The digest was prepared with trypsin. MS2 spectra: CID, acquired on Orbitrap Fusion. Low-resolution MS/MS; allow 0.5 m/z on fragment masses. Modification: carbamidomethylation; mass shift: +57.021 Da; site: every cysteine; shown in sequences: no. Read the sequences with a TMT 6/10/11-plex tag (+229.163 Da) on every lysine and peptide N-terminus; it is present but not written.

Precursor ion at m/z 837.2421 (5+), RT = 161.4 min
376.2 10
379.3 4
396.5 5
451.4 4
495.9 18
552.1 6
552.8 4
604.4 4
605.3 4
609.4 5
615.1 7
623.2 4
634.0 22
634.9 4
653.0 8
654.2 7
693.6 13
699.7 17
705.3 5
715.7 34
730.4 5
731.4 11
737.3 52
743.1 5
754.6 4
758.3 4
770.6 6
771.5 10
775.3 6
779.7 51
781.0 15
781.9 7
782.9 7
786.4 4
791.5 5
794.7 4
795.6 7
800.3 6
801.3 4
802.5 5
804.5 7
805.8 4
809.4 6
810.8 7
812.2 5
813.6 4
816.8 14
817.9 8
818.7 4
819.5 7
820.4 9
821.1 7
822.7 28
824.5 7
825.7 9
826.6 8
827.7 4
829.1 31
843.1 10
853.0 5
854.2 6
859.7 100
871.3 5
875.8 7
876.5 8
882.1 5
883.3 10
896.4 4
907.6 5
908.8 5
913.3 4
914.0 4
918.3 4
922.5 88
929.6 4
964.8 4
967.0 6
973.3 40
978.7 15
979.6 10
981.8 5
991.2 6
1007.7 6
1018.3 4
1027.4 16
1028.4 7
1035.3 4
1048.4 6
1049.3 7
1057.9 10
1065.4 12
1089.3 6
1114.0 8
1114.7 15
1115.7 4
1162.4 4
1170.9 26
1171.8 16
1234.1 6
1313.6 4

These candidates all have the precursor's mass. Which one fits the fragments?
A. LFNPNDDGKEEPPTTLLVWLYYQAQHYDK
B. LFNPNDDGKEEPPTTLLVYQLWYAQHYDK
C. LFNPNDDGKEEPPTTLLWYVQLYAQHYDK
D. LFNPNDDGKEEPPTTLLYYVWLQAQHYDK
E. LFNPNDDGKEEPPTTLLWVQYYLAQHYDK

It's E: LFNPNDDGKEEPPTTLLWVQYYLAQHYDK.

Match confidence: confident
Assignments:
- b11^2, 859.7
- y10^2, 779.7
- y9^2, 715.7
- y11^2, 829.1
- y18^3, 822.7
- b17^2, 1170.9
- y8^2, 634.0
- y6^2, 495.9
- b7-H2O, 1027.4
- y13^2, 978.7
- b15^2, 1057.9
- y1, 376.2
- b7-H2O M+1, 1028.4
- y4, 791.5
- b3, 604.4